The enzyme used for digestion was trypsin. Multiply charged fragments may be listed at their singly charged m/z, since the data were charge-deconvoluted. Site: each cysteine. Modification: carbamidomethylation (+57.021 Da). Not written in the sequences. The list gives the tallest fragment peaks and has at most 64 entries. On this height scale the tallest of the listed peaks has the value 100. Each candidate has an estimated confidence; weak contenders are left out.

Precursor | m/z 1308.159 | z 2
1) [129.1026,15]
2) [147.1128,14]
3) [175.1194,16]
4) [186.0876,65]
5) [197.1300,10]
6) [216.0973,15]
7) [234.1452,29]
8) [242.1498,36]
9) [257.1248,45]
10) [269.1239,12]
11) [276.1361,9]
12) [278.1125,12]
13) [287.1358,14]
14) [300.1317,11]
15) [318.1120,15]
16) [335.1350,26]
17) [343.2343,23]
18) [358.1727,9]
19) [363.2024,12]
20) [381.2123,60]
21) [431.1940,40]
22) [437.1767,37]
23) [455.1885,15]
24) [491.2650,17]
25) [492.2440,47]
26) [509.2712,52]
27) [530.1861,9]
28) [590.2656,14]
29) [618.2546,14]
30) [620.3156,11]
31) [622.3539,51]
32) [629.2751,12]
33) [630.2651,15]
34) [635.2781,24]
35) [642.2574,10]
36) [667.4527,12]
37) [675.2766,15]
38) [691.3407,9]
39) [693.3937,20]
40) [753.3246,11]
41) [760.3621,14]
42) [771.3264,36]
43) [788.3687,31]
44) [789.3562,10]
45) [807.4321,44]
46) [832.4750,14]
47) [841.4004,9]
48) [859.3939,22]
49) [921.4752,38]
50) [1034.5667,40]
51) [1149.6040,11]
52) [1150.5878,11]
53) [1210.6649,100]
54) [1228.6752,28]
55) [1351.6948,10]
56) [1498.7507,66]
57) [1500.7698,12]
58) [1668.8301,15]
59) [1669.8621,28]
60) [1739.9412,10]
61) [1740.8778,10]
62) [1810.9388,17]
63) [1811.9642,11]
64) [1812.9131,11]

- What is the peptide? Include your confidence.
  ANATNYGLAAGIFTTDLNNALQFSK
ID confidence: 0.99

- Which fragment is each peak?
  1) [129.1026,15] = y1-18
2) [147.1128,14] = y1
3) [175.1194,16] = ?
4) [186.0876,65] = b2
5) [197.1300,10] = ?
6) [216.0973,15] = int. TN
7) [234.1452,29] = y2
8) [242.1498,36] = int. LQ
9) [257.1248,45] = b3
10) [269.1239,12] = int. NAT-18
11) [276.1361,9] = int. QF
12) [278.1125,12] = int. NY
13) [287.1358,14] = int. NAT
14) [300.1317,11] = int. NNA
15) [318.1120,15] = ?
16) [335.1350,26] = int. NYG
17) [343.2343,23] = ?
18) [358.1727,9] = b4
19) [363.2024,12] = y3-18
20) [381.2123,60] = y3
21) [431.1940,40] = ?
22) [437.1767,37] = ?
23) [455.1885,15] = b5-17
24) [491.2650,17] = y4-18
25) [492.2440,47] = y4-17
26) [509.2712,52] = y4
27) [530.1861,9] = ?
28) [590.2656,14] = ?
29) [618.2546,14] = b6-17
30) [620.3156,11] = ?
31) [622.3539,51] = y5
32) [629.2751,12] = ?
33) [630.2651,15] = ?
34) [635.2781,24] = b6
35) [642.2574,10] = ?
36) [667.4527,12] = ?
37) [675.2766,15] = b7-17
38) [691.3407,9] = ?
39) [693.3937,20] = y6
40) [753.3246,11] = ?
41) [760.3621,14] = ?
42) [771.3264,36] = ?
43) [788.3687,31] = b8-17
44) [789.3562,10] = ?
45) [807.4321,44] = y7
46) [832.4750,14] = ?
47) [841.4004,9] = ?
48) [859.3939,22] = b9-17
49) [921.4752,38] = y8
50) [1034.5667,40] = y9
51) [1149.6040,11] = y10
52) [1150.5878,11] = ?
53) [1210.6649,100] = ?
54) [1228.6752,28] = ?
55) [1351.6948,10] = y12
56) [1498.7507,66] = y13
57) [1500.7698,12] = ?
58) [1668.8301,15] = ?
59) [1669.8621,28] = ?
60) [1739.9412,10] = ?
61) [1740.8778,10] = ?
62) [1810.9388,17] = y17
63) [1811.9642,11] = ?
64) [1812.9131,11] = ?

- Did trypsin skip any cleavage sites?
  Missed cleavages: none.

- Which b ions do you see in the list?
  b2, b3, b4 and b6.

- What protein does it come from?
  Aldehyde dehydrogenase, cytosolic 1-like (LOC118268489, A0A9R0D3K2, Spodoptera frugiperda), residues 407 to 431.

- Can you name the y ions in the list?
  y1, y2, y3, y4, y5, y6, y7, y8, y9, y10, y12, y13 and y17.